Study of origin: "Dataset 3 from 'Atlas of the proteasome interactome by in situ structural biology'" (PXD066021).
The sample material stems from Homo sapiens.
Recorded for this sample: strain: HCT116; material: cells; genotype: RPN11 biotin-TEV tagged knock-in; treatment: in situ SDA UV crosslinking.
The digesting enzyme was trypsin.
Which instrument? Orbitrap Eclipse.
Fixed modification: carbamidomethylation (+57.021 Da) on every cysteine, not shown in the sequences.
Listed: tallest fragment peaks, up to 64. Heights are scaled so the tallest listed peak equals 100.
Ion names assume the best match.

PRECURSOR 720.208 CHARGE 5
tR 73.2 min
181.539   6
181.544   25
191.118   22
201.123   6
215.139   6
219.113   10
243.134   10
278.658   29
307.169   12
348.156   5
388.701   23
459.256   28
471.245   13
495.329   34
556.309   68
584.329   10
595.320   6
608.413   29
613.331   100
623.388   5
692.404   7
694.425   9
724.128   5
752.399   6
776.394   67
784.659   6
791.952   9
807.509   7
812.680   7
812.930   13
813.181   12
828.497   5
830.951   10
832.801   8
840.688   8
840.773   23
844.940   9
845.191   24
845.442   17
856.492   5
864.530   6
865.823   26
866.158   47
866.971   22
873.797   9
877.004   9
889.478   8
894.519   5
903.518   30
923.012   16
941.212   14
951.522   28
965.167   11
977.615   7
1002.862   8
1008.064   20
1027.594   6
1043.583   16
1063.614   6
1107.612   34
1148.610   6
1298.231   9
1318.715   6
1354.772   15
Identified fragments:
459.256  y5
556.309  y6 +P
278.658  y6(2+)
613.331  y7 +G
307.169  y7(2+)
776.394  y8 +Y
388.701  y8(2+)
889.478  y9 +L
692.404  y14(2+)
791.952  y16(2+) +AQ
877.004  y18(2+) +GI
471.245  b4
584.329  b5 +L
830.951  b14(2+)
923.012  b16(2+) +AL
951.522  b17(2+) +G
1008.064  b18(2+) +I
1043.583  b19(2+) +A
1107.612  b20(2+) +Q
832.801  b23(3+) +PKG
1298.231  b24(2+) +V
865.823  b24(3+)
1354.772  b25(2+) +L
903.518  b25(3+)
941.212  b26(3+) +L
595.320  y7-H2O
1027.594  b9-H2O
201.123  a2
215.139  internal IE-CO
243.134  internal IE
348.156  internal FEA
495.329  internal PKGVL
608.413  internal PKGVLL
866.158  b24(3+)+i
Candidate peptides:
1. EVIELPVKHPELFEALGIAQPKGVLLYGPPGTGK | strong, 90%
Bonds covered: 15 of 33
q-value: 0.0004
Organism: Homo sapiens
Observed mass: 3596.004 Da
Order not shown by the fragments: E1-E4, P6-E14, A15-L16, P21-G23, P30-K34